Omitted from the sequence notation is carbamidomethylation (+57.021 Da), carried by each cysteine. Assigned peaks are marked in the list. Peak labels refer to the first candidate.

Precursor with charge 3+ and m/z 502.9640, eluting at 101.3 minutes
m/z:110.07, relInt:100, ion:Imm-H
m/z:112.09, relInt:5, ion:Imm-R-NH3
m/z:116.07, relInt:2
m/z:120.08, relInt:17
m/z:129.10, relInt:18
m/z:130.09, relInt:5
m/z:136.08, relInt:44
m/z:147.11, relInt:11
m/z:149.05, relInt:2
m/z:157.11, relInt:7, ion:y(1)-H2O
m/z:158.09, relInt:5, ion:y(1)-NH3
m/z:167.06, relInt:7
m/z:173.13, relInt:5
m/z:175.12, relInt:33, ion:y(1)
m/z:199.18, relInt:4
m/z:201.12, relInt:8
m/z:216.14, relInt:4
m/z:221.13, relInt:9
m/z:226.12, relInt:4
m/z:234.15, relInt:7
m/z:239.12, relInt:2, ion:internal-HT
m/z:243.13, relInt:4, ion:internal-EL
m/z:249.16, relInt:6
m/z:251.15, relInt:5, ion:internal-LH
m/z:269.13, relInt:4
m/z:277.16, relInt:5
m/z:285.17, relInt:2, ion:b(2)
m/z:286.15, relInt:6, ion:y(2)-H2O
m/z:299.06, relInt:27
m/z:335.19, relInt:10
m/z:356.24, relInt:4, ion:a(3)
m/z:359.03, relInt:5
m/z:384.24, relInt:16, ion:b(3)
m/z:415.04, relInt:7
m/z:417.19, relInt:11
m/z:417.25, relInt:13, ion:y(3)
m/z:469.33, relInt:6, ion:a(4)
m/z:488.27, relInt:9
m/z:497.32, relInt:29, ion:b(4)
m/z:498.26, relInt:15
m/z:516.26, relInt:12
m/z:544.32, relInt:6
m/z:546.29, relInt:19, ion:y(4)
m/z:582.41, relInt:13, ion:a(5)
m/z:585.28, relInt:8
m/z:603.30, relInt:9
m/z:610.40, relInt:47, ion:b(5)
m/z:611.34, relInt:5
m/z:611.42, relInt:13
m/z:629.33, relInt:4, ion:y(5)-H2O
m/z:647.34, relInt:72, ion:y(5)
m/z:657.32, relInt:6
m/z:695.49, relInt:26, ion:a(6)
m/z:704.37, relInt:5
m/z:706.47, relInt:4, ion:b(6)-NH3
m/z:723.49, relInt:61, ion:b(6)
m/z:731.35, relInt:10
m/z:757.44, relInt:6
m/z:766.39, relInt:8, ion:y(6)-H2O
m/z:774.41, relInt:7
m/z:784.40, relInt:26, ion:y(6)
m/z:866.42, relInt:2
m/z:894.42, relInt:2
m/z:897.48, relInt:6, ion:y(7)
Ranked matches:
#1 RQVILLHTELER, probability 99%
Monoisotopic mass: 1505.8678 Da; Explained intensity: 61%; Backbone bonds with an ion: 9 of 11; Protein: Dephospho-CoA kinase domain-containing protein (DCAKD, Q8WVC6); Residues: 187-198; Taxon: Homo sapiens

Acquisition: Sample source (organism): Homo sapiens. Sample conditions: strain: HEK293T; material: cells; method: Q Exactive, data-dependent MS/MS. Proteolytic enzyme: trypsin. Fragmentation method: HCD.